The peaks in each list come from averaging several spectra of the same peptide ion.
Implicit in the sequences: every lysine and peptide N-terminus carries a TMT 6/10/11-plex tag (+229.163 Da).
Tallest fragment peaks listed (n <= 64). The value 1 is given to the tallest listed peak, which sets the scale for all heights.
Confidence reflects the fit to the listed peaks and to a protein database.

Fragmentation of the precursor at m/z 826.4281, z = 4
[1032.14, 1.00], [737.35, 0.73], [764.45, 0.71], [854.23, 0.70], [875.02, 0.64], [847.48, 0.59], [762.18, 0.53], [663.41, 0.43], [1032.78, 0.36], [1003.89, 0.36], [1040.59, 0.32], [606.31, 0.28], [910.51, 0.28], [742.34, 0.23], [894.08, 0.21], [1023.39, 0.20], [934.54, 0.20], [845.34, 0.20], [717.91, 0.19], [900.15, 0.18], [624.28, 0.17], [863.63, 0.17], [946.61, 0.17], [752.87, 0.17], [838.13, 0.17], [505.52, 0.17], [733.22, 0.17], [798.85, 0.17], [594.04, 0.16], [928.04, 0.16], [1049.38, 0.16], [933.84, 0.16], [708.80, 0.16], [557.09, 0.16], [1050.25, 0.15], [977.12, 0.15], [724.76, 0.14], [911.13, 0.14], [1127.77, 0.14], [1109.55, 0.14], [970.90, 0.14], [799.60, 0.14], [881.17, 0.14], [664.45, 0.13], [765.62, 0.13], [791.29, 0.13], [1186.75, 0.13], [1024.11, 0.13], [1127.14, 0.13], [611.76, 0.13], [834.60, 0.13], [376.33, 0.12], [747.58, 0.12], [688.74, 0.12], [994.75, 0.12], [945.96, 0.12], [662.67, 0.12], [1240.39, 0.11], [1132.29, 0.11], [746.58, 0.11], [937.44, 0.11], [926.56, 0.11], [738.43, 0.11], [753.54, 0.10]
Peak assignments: 376.33 -> y1, 505.52 -> y2, 594.04 -> y9++, 606.31 -> y3 or b4-H2O, 624.28 -> b4, 663.41 -> y4, 664.45 -> y4 isotope, 737.35 -> b5, 738.43 -> b5 isotope, 762.18 -> y12++, 764.45 -> y5, 765.62 -> y5 isotope, 798.85 -> b14++, 834.60 -> b15++, 847.48 -> b23+++, 854.23 -> y14++, 863.63 -> y6, 910.51 -> y15++, 926.56 -> b17++, 934.54 -> y7, 945.96 -> y16++, 1003.89 -> y17++, 1032.14 -> y18++, 1040.59 -> b8, 1049.38 -> y8, 1109.55 -> b9-H2O, 1127.77 -> b20++, 1132.29 -> y20++, 1186.75 -> y9, 1240.39 -> y22++
Best match: YSSGLSTDSLGDALALAQHHDAVTGTEK
Certainty: 99%
Other contenders: none
Formula: C136[13C]8H230N36[15N]2O50; Calculated mass: 3301.6832 Da; Stretches of unproven order: Y1-G4, T7-D8, S9-L10, Q18-H19, G25-T26

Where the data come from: Organism of origin: Zea mays. Spectra were acquired by CID fragmentation. Fragments were measured at unit resolution, so match them within 0.5 m/z.